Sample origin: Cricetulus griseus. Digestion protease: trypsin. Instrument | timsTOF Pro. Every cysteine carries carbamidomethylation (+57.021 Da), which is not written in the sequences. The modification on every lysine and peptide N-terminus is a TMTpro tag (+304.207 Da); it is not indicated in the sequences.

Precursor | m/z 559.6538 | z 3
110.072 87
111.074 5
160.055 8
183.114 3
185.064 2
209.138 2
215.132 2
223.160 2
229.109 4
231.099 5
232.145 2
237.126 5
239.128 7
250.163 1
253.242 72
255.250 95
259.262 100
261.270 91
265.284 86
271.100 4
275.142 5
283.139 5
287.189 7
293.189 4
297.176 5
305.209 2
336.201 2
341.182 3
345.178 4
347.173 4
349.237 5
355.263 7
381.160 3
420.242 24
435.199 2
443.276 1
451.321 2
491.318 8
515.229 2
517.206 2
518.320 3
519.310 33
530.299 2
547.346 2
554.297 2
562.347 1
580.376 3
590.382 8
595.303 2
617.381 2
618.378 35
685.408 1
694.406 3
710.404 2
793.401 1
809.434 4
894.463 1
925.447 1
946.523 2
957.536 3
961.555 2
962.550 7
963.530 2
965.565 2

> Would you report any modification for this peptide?
No, none to report.

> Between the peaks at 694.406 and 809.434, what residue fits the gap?
Gap: 115.028 | Match: aspartate (D) | Residue mass: 115.027

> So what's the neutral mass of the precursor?
The m/z less the proton mass (1.00728), all multiplied by 3, is 1675.940 Da.

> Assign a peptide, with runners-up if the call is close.
DVVHIDNEK
Estimated confidence: 98%

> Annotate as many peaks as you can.
y(1) 451.321; y(3) 694.406; y(4) 809.434; b(1) 420.242; b(2) 519.310; b(3) 618.378; y(2)-18 562.347; a(2) 491.318; a(3) 590.382; internal VVH 336.201; immonium H 110.072; immonium H isotope 111.074

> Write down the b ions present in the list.
b1, b2 and b3.

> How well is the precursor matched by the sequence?
m/z (calc) = 559.6536; error = +0.3 ppm.